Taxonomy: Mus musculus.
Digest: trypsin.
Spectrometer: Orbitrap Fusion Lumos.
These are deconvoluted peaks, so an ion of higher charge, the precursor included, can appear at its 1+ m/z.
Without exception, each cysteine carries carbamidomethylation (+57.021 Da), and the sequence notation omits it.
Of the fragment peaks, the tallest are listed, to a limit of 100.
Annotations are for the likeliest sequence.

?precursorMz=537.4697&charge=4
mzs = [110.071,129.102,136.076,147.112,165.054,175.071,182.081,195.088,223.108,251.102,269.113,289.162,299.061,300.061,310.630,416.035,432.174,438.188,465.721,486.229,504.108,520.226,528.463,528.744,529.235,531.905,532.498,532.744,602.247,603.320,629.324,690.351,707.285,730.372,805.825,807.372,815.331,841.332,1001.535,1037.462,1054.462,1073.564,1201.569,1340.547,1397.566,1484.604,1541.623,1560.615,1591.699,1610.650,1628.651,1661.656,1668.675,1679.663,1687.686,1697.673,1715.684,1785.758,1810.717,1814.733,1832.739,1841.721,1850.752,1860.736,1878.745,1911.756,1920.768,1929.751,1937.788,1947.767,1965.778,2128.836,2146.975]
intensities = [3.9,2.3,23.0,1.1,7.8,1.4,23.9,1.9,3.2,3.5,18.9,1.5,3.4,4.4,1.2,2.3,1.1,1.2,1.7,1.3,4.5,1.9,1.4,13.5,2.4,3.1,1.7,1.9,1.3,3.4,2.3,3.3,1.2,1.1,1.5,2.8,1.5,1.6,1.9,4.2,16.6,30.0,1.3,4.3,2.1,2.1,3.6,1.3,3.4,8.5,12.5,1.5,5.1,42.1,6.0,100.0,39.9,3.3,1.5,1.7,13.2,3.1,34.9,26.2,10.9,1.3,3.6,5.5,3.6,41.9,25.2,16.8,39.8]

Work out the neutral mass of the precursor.
It comes to 2145.850 Da, via (m/z − 1.00728) × 4.

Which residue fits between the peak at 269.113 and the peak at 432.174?
The gap equals 163.061 and corresponds to tyrosine (Y), which has a residue mass of 163.063.

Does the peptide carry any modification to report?
Modifications to report: none.

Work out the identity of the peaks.
immonium H at 110.071; immonium Y at 136.076; internal SS at 175.071; y1 at 182.081; b2 at 195.088; y2-H2O at 251.102; y2 at 269.113; b7^2 at 310.630; y3 at 432.174; b13^2 at 602.247; b8 at 707.285; b18-H2O^2 at 805.825; b14 at 1340.547; b15 at 1397.566; b16 at 1484.604; b17 at 1541.623; b18-H2O at 1610.650; b18 at 1628.651; a19 at 1687.686; b19-H2O at 1697.673; b19 at 1715.684; a20 at 1850.752; b20-H2O at 1860.736; b20 at 1878.745; a21 at 1937.788; b21-H2O at 1947.767; b21 at 1965.778

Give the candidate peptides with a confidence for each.
HGSGSGHSSSHGQHGSGSSYSY - 0.99

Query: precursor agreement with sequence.
Computed m/z 537.4694, giving +0.6 ppm error.

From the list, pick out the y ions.
y1, y2 and y3.

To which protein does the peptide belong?
Hornerin (HRNR, Q86YZ3, Homo sapiens), residues 312 to 333.